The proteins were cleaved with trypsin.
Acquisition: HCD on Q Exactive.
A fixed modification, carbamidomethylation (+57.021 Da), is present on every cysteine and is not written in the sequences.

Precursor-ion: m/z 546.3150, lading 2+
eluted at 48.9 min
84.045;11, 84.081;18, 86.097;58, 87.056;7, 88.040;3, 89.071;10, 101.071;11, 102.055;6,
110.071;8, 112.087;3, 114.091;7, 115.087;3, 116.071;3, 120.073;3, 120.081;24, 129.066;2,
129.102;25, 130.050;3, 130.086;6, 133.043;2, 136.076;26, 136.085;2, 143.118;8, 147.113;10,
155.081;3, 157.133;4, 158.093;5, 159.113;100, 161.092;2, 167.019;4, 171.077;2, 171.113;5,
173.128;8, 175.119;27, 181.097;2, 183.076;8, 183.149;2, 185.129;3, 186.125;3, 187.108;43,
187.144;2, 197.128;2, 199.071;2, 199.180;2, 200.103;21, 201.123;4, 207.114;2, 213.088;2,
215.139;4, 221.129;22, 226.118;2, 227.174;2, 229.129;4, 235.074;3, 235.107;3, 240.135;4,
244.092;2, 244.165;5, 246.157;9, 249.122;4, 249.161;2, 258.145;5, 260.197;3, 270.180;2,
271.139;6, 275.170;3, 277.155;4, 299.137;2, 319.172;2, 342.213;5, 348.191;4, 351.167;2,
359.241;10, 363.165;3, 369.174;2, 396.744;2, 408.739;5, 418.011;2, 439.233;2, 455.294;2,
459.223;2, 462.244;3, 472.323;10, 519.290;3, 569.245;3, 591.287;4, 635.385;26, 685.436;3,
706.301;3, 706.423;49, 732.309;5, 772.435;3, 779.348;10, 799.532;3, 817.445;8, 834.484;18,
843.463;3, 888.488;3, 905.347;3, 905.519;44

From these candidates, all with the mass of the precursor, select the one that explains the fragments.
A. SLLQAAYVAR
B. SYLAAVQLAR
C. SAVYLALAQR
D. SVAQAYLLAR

Best fit: D
For the b and y ions, the match counts are 3 for A, 3 for B, 3 for C and 10 for D.

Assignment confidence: firm, 99%
What each peak is: immonium Q-NH3 = 84.045 | immonium L/I = 86.097 | immonium Q = 101.071 | immonium R-NH3 = 112.087 | immonium Y = 136.076 | VA-CO internal = 143.118 | LA-CO internal = 157.133 | y1-NH3 = 158.093 | a2 = 159.113 | VA internal = 171.113 | y1 = 175.119 | LA internal = 185.129 | b2 = 187.108 | LL-CO internal = 199.180 | AQ internal = 200.103 | AY-CO internal = 207.114 | LL internal = 227.174 | y2-NH3 = 229.129 | AY internal = 235.107 | b3-H2O = 240.135 | y2 = 246.157 | YL-CO internal = 249.161 | b3 = 258.145 | AQA internal = 271.139 | YL internal = 277.155 | y3-NH3 = 342.213 | AYL internal = 348.191 | y3 = 359.241 | QAY internal = 363.165 | b4-NH3 = 369.174 | b5-H2O = 439.233 | y4-NH3 = 455.294 | y4 = 472.323 | y5 = 635.385 | y6 = 706.423 | y7 = 834.484 | y8-NH3 = 888.488 | y8 = 905.519